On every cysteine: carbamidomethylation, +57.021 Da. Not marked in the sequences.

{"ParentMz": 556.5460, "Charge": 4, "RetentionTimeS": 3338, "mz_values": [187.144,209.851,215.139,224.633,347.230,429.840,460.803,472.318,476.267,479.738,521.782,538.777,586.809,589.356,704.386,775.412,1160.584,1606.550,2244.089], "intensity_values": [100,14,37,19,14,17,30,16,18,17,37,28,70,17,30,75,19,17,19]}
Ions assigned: a2+ 187.144, b2+ 215.139, y3+ 347.230, b10++ 586.809, y5+ 589.356, y6+ 704.386
Best hit: TLVVIHHDEQYLADIESLK
Estimated probability: 90%
Modifications: none; Elemental formula: C100H159N25O32; Intensity explained: 45%; Bond coverage: 5 of 18; Protein match: Isoleucine--tRNA ligase, cytoplasmic (SMACR_07812, A0A8S8ZH26); Residues: 846-864; Measured neutral mass: 2222.155 Da

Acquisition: The sample was prepared from Sordaria macrospora. The sample: genotype: wild type; medium: SWG medium. The protease here was trypsin. Mass spectrometer: Q Exactive HF. Fragmentation method: HCD.